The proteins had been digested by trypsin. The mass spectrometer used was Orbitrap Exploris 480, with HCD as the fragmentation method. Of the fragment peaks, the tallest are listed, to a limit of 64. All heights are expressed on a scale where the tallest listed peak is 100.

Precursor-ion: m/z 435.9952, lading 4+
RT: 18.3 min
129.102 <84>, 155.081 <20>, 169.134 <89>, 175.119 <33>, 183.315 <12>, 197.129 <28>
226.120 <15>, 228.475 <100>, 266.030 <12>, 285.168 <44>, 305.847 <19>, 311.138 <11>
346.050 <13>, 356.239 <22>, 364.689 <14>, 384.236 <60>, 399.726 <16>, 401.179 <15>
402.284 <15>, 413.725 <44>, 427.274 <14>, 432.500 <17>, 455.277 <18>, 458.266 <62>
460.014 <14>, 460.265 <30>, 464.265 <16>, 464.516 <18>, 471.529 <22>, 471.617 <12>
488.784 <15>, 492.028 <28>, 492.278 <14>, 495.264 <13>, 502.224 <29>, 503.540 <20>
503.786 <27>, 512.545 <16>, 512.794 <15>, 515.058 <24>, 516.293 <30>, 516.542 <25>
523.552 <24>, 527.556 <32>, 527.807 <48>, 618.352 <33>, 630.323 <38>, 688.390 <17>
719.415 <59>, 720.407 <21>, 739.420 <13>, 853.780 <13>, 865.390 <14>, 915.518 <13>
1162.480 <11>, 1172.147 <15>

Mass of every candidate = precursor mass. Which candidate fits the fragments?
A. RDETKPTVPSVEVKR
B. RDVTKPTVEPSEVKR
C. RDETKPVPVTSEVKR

Answer C: RDETKPVPVTSEVKR. Matching b and y ions: 5 for A, 4 for B and 11 for C.

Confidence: secure, 99%
Fragment matches:
175.119 → y1
305.847 → y8+++
401.179 → b3
402.284 → y3
413.725 → b7++
458.266 → y8++
502.224 → b4
618.352 → y5
630.323 → b5
719.415 → y6
915.518 → y8